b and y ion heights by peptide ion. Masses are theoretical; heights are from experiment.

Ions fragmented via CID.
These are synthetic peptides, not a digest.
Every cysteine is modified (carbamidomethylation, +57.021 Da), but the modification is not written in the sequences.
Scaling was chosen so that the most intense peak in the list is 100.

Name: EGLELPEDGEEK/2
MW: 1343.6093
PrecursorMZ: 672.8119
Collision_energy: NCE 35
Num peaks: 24
276.155 1 y2
300.155 2 b3
402.175 2 y7 2+
405.198 1 y3
429.198 5 b4
458.717 1 y8 2+
462.219 2 y4
523.238 2 y9 2+
542.282 14 b5
577.246 3 y5
579.780 3 y10 2+
608.291 2 y11 2+
639.335 3 b6
706.289 2 y6
768.377 2 b7
803.342 100 y7
883.404 1 b8
916.426 19 y8
940.426 1 b9
1045.468 8 y9
1069.468 1 b10
1158.552 1 y10
1198.511 1 b11
1215.574 1 y11

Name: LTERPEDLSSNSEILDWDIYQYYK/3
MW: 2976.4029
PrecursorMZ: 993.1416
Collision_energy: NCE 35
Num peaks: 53
299.171 1 b5 2+
301.153 1 y4 2+
310.176 6 y2
344.182 1 b3
421.206 1 b7 2+
439.226 1 y6 2+
473.239 28 y3
477.748 1 b8 2+
500.283 8 b4
521.264 1 b9 2+
564.780 1 b10 2+
589.779 2 y8 2+
597.336 1 b5
601.298 27 y4
621.802 5 b11 2+
647.293 3 y9 2+
665.318 12 b12 2+
703.835 10 y10 2+
726.378 8 b6
729.839 52 b13 2+
760.377 14 y11 2+
764.361 77 y5
786.381 48 b14 2+
824.898 5 y12 2+
841.405 16 b7
842.923 86 b15 2+
868.414 3 y13 2+
877.445 35 y6
925.436 8 y14 2+
954.489 23 b8
968.952 5 y15 2+
993.476 1 b17 2+
1041.521 17 b9
1069.010 7 y17 2+
1128.553 9 b10
1178.552 63 y8
1191.045 2 y19 2+
1239.571 8 y20 2+
1242.596 16 b11
1293.579 100 y9
1317.622 6 y21 2+
1329.628 6 b12
1406.663 83 y10
1432.667 1 y23 2+
1458.671 18 b13
1519.747 23 y11
1571.755 11 b14
1648.789 4 y12
1684.839 5 b15
1735.821 2 y13
1799.866 3 b16
1849.864 1 y14
1985.945 1 b17

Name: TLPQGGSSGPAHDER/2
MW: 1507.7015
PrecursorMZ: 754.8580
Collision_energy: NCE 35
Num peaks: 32
215.139 1 b2
304.162 6 y2
312.192 1 b3
391.183 1 y7 2+
419.188 1 y3
434.699 1 y8 2+
440.250 1 b4
478.215 1 y9 2+
497.272 1 b5
506.726 1 y10 2+
535.237 1 y11 2+
554.293 1 b6
556.247 1 y4
599.266 1 y12 2+
627.284 1 y5
641.325 1 b7
647.792 100 y13 2+
704.334 1 y14 2+
724.337 2 y6
728.357 1 b8
781.359 3 y7
785.379 1 b9
868.391 2 y8
953.469 1 b11
955.423 1 y9
1012.444 1 y10
1069.466 4 y11
1090.528 1 b12
1197.524 1 y12
1205.555 5 b13
1294.577 3 y13
1334.597 1 b14

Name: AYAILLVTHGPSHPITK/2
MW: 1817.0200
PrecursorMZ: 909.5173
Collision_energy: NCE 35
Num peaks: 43
306.145 8 b3
361.245 2 y3
418.735 1 y8 2+
419.229 10 b4
458.297 39 y4
487.264 6 y9 2+
491.790 1 b9 2+
520.300 1 b10 2+
532.313 17 b5
537.788 1 y10 2+
568.827 1 b11 2+
587.322 2 y11 2+
595.356 5 y5
612.343 1 b12 2+
643.864 5 y12 2+
645.397 17 b6
680.872 11 b13 2+
682.388 3 y6
700.406 11 y13 2+
729.399 6 b14 2+
744.465 10 b7
756.948 11 y14 2+
779.441 28 y7
792.467 9 y15 2+
836.462 100 y8
836.464 100 b16 2+
845.513 36 b8
873.999 2 y16 2+
973.521 41 y9
982.572 19 b9
1039.594 32 b10
1074.569 63 y10
1136.646 1 b11
1173.637 38 y11
1223.678 8 b12
1286.722 27 y12
1360.737 62 b13
1399.806 13 y13
1457.790 1 b14
1512.890 1 y14
1570.874 3 b15
1583.927 1 y15
1671.922 1 b16

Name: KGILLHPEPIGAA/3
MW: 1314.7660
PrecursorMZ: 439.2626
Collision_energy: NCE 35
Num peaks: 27
150.108 1 b3 2+
161.092 3 y2
186.124 1 b2
218.114 2 y3
263.192 1 b5 2+
299.208 1 b3
331.198 1 y4
331.721 2 b6 2+
396.206 1 y8 2+
412.292 1 b4
428.250 5 y5
444.769 1 b8 2+
452.748 1 y9 2+
493.295 1 b9 2+
509.290 1 y10 2+
525.376 1 b5
549.837 8 b10 2+
557.293 10 y6
578.348 23 b11 2+
594.343 1 y12 2+
613.866 100 b12 2+
654.346 1 y7
662.435 1 b6
759.488 1 b7
791.405 1 y8
888.530 1 b8
1098.667 1 b10

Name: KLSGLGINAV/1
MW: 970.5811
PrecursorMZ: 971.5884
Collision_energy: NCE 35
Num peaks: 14
303.166 1 y3
329.218 2 b3
386.240 1 b4
416.250 1 y4
473.272 2 y5
499.324 22 b5
556.345 14 b6
586.356 4 y6
643.377 7 y7
669.429 86 b7
730.409 20 y8
783.472 49 b8
843.493 12 y9
854.509 100 b9

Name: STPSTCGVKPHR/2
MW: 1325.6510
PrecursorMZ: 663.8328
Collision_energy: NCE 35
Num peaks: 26
189.087 1 b2
286.140 1 b3
312.178 1 y2
373.172 1 b4
409.231 17 y3
427.227 1 y7 2+
459.721 1 b9 2+
474.219 1 b5
477.751 2 y8 2+
508.247 1 b10 2+
521.267 1 y9 2+
537.326 7 y4
569.793 100 y10 2+
620.317 2 y11 2+
634.250 1 b6
636.394 2 y5
691.272 1 b7
693.415 5 y6
790.340 2 b8
853.446 5 y7
918.435 2 b9
954.494 2 y8
1015.488 1 b10
1041.526 2 y9
1138.579 6 y10
1152.547 4 b11

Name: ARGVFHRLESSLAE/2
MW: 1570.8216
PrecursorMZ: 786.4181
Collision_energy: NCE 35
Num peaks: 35
228.146 3 b2
285.167 3 b3
332.182 1 y3
384.235 5 b4
412.736 12 b7 2+
419.214 1 y4
452.740 5 y8 2+
469.278 12 b8 2+
506.246 2 y5
521.270 3 y9 2+
531.304 13 b5
533.799 45 b9 2+
577.315 8 b10 2+
594.804 34 y10 2+
620.831 17 b11 2+
635.288 5 y6
644.338 8 y11 2+
668.363 25 b6
672.849 8 y12 2+
677.373 27 b12 2+
712.891 100 b13 2+
748.372 4 y7
824.464 8 b7
904.473 10 y8
937.548 2 b8
1041.532 12 y9
1066.590 1 b9
1153.623 3 b10
1188.601 10 y10
1240.655 1 b11
1287.669 3 y11
1344.691 27 y12
1353.739 1 b12
1424.776 2 b13
1500.792 1 y13

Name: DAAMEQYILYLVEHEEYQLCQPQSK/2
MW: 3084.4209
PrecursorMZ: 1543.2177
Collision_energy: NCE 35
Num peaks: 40
459.256 34 y4
518.192 4 b5
587.315 6 y5
646.250 6 b6
747.345 36 y6
809.313 21 b7
838.373 1 y13 2+
838.903 1 b14 2+
860.429 39 y7
903.424 2 b15 2+
922.398 26 b8
944.449 1 y15 2+
967.946 1 b16 2+
988.488 22 y8
1025.981 3 y16 2+
1035.482 25 b9
1049.477 3 b17 2+
1082.523 6 y17 2+
1113.507 2 b18 2+
1139.065 12 y18 2+
1151.551 52 y9
1170.049 2 b19 2+
1198.545 38 b10
1250.064 1 b20 2+
1280.594 39 y10
1311.629 23 b11
1362.620 1 b22 2+
1409.637 53 y11
1410.697 46 b12
1414.667 12 y22 2+
1426.649 2 b23 2+
1470.165 1 b24 2+
1539.740 1 b13
1546.695 31 y12
1675.738 100 y13
1676.799 88 b14
1774.807 80 y14
1805.841 23 b15
1887.891 77 y15
1934.884 35 b16

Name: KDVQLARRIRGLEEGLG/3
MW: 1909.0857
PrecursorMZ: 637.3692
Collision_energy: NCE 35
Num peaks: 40
189.123 4 y2
236.132 1 b4 2+
244.129 7 b2
246.145 2 y3
292.674 1 b5 2+
328.192 1 b6 2+
343.198 5 b3
375.187 5 y4
406.243 2 b7 2+
471.256 5 b4
472.264 4 y9 2+
504.230 11 y5
540.835 18 b9 2+
550.315 73 y10 2+
584.340 9 b5
617.314 22 y6
618.886 86 b10 2+
628.365 65 y11 2+
647.397 17 b11 2+
655.377 7 b6
663.884 10 y12 2+
674.336 5 y7
703.939 16 b12 2+
720.426 14 y13 2+
768.460 49 b13 2+
784.455 21 y14 2+
811.478 12 b7
830.437 14 y8
832.981 19 b14 2+
833.989 80 y15 2+
861.492 100 b15 2+
891.503 94 y16 2+
918.034 6 b16 2+
943.521 10 y9
967.580 1 b8
1080.664 2 b9
1099.622 3 y10
1255.723 1 y11
1326.760 1 y12
1406.870 1 b12

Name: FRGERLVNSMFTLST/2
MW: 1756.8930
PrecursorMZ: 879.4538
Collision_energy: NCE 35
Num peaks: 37
304.177 10 b2
320.182 1 y3
361.198 2 b3
421.229 3 y4
429.751 2 b7 2+
486.772 4 b8 2+
490.241 28 b4
530.288 11 b9 2+
568.298 2 y5
595.809 17 b10 2+
634.837 2 y11 2+
646.342 14 b5
669.343 32 b11 2+
699.338 4 y6
699.358 4 y12 2+
719.867 48 b12 2+
727.869 2 y13 2+
759.426 13 b6
776.409 77 b13 2+
786.370 5 y7
805.920 44 y14 2+
819.925 100 b14 2+
858.494 28 b7
900.413 1 y8
972.537 6 b8
999.482 2 y9
1059.569 3 b9
1112.566 1 y10
1190.610 3 b10
1268.667 34 y11
1337.678 1 b11
1397.709 2 y12
1438.726 1 b12
1454.731 24 y13
1551.810 1 b13
1610.832 1 y14
1638.842 1 b14